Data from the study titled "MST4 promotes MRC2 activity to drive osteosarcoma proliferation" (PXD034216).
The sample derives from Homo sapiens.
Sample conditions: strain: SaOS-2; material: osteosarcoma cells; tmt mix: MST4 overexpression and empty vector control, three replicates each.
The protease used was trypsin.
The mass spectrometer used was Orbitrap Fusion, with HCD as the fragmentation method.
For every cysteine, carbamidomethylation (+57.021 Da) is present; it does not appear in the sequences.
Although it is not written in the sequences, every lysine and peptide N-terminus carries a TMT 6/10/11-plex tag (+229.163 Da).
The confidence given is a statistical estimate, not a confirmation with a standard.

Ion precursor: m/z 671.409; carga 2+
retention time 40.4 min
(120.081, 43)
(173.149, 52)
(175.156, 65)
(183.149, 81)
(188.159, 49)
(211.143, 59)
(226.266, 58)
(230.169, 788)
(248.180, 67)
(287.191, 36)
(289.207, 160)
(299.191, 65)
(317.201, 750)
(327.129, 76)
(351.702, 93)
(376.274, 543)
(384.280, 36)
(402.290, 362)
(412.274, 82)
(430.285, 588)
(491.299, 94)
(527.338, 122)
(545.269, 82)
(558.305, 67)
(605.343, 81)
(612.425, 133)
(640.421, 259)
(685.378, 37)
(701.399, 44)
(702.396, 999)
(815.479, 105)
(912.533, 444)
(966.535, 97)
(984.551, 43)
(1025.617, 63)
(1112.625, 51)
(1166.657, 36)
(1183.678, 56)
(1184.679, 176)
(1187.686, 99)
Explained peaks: 376.274 = y1 +K, 491.299 = y2 +D, 605.343 = y3 +N, 702.396 = y4 +P, 351.702 = y4 2+, 815.479 = y5 +L, 912.533 = y6 +P, 1025.617 = y7 +L, 317.201 = b1 +S, 430.285 = b2 +L, 527.338 = b3 +P, 640.421 = b4 +L, 966.535 = b7 +PND, 412.274 = b2-H2O, 289.207 = a1, 402.290 = a2, 612.425 = a4, 183.149 = int(LP-CO), 211.143 = int(LP), 327.129 = int(PND), 230.169 = whole tag
Likeliest peptide: SLPLPNDK
Confidence: confident, 99%
PTMs: only the fixed ones | Molecular formula: C55[13C]8H106N12[15N]2O17 | Intensity explained: 84% | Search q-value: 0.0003 | Species: Homo sapiens | Measured neutral mass: 1340.803 Da | Order not fixed by the main ion series: none